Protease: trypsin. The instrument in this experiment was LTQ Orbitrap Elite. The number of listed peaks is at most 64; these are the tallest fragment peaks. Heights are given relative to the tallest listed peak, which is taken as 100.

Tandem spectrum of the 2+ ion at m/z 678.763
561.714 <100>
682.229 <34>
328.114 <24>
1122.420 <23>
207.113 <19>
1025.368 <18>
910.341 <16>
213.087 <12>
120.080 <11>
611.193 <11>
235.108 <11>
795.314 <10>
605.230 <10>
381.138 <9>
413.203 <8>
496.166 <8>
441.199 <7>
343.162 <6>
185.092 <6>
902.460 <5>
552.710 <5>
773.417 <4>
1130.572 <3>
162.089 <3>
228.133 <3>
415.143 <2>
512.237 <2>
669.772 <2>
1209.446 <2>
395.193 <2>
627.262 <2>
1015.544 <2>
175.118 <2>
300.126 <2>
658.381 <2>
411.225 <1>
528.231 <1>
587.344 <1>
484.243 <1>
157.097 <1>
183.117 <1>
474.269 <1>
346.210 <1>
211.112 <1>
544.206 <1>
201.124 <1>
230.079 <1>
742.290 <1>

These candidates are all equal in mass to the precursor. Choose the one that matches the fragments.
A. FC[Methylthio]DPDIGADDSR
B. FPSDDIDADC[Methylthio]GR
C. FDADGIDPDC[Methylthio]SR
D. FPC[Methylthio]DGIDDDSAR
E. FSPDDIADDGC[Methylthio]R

Answer: E

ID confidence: high
Annotated peaks: 561.71 is y10²⁺ | 682.23 is y6 | 328.11 is PDD internal | 1122.42 is y10 | 207.11 is a2 | 1025.37 is y9 | 910.34 is y8 | 213.09 is PD internal | 120.08 is immonium F | 611.19 is y5 | 235.11 is b2 | 795.31 is y7 | 605.23 is y11²⁺ | 381.14 is y3 | 496.17 is y4 | 441.20 is PDDI internal | 185.09 is SP internal | 552.71 is y10-H2O²⁺ | 415.14 is SPDD internal | 512.24 is PDDIA internal | 1209.45 is y11 | 627.26 is PDDIAD internal | 175.12 is y1 | 157.10 is SP-CO internal | 544.21 is b5-H2O
Probable co-eluting peptide: LNDLEDALQQAK, 2+, precursor 679.35. Ions: 228.13 is b2 | 343.16 is b3 | 346.21 is y3 | 474.27 is y4 | 773.42 is y7 | 902.46 is y8 | 1015.54 is y9 | 1130.57 is y10